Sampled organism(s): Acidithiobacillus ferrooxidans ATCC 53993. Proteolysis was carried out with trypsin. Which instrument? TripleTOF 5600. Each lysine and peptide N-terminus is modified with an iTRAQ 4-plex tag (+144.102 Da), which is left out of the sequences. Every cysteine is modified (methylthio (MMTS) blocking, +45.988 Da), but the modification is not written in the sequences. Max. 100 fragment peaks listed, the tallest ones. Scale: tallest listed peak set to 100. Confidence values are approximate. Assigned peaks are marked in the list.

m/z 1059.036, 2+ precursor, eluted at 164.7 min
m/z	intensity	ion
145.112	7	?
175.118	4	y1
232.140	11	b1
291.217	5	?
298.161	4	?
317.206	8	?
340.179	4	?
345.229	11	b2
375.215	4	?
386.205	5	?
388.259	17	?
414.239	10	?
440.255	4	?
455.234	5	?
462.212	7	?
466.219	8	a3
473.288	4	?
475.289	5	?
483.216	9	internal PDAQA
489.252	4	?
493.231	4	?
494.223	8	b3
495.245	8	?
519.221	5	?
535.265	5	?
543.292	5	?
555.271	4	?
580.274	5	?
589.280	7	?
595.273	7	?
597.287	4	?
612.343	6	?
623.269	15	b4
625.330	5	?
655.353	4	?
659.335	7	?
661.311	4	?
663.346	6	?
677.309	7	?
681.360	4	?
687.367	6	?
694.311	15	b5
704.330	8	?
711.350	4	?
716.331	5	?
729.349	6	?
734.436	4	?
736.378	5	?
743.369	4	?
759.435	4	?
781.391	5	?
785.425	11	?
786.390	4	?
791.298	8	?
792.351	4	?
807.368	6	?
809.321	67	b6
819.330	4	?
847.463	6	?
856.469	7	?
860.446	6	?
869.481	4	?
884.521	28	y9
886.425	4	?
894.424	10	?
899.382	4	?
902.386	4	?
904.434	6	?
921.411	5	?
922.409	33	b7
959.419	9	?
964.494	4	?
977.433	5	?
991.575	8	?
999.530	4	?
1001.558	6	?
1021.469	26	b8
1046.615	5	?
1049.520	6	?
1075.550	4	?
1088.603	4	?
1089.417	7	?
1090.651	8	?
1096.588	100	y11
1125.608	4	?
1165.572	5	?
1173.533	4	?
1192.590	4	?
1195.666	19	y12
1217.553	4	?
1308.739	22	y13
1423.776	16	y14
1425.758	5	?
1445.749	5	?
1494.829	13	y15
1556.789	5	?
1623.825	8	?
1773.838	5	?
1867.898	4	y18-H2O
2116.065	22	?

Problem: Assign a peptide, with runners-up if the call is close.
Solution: SLCEADLVPDAQAIIAAAR (0.99)

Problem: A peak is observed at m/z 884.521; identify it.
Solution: m/z: 884.521 | Ion: y9 | Description: the last 9 residues (AQAIIAAAR), charge 1+

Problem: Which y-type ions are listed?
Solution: y1, y9, y11, y12, y13, y14 and y15.

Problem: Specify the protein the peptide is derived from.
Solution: Phosphoglycerate kinase (pgk, B5ERJ0), residues 238 to 256.

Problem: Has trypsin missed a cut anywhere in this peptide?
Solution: Missed cleavages: none.